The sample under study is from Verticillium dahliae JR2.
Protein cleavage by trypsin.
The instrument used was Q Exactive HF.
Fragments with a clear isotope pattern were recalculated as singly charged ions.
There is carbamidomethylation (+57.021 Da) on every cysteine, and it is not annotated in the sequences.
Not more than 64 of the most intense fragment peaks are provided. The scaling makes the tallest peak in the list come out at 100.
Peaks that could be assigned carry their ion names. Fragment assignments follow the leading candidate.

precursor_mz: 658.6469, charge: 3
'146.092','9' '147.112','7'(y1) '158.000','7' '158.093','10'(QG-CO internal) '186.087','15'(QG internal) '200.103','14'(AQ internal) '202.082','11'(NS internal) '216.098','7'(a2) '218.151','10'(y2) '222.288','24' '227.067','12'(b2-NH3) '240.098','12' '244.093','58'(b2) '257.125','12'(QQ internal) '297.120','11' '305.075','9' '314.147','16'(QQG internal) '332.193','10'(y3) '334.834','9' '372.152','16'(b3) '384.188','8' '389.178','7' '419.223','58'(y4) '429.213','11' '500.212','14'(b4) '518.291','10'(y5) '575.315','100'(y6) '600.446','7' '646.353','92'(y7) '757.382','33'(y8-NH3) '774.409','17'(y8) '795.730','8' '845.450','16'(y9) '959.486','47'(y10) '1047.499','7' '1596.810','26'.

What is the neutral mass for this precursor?
The neutral mass is 1972.919 Da, from (m/z − 1.00728) × 3.

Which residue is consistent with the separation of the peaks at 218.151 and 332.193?
The two peaks differ by 114.042; this matches asparagine (N), residue mass 114.043.

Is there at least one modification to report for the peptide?
No, nothing to report.

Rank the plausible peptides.
DQQQGTNSGVNAQAGVSNAK - 0.99

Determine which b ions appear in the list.
b2, b3 and b4.

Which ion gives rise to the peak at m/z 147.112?
Identity of m/z 147.112: y1 - the last residue (K), charge 1+.

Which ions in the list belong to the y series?
y1, y2, y3, y4, y5, y6, y7, y8, y9 and y10.